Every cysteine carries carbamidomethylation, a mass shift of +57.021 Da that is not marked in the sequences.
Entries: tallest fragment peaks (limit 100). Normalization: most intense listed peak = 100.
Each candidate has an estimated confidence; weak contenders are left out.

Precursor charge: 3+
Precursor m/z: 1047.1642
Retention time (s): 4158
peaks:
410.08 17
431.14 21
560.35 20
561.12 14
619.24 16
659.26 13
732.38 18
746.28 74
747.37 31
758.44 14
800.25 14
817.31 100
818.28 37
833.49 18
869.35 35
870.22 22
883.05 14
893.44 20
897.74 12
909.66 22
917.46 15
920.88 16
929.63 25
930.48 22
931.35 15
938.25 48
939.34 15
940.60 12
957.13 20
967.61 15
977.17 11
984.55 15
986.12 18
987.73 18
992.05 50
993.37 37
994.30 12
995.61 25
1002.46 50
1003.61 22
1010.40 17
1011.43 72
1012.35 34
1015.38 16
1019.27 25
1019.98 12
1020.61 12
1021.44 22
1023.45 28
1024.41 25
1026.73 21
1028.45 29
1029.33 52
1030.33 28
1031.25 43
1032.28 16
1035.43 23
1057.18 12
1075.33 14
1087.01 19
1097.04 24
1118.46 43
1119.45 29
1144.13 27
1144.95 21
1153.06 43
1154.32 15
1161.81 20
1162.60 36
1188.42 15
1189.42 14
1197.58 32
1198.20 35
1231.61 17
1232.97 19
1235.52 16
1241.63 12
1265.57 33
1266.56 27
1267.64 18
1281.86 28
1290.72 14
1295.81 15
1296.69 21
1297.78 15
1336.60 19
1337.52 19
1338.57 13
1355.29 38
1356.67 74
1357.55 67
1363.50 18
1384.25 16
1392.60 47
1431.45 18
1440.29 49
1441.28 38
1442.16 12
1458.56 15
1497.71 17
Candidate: EGAVAPIKDQGSCGSCWAFSTIASVEGINK [99%]
Modified residues: only the fixed ones
Chemical formula: C134H211N37O46S2
Matched intensity: 38%
Measured neutral mass: 3138.471 Da
Annotated peaks:
410.08 → b5-18
431.14 → y4
659.26 → y6
746.28 → y7
747.37 → y7 isotope
800.25 → b16-18(2+) or y8-17
817.31 → y8
818.28 → y8 isotope
893.44 → b17-18(2+)
938.25 → b18(2+)
1002.46 → b19-18(2+)
1011.43 → b19(2+)
1118.46 → y11
1119.45 → y11 isotope
1153.06 → b22-18(2+)
1197.58 → b23(2+)
1265.57 → y12
1266.56 → y12 isotope
1290.72 → b25(2+)
1336.60 → y13
1337.52 → y13 isotope
1355.29 → b26(2+)
1356.67 → y25(2+)
1392.60 → y26(2+)
1440.29 → b28(2+)

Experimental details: Proteolytic enzyme: trypsin. Tandem mass spectra were obtained by CID. Low-resolution MS/MS; allow 0.5 m/z on fragment masses.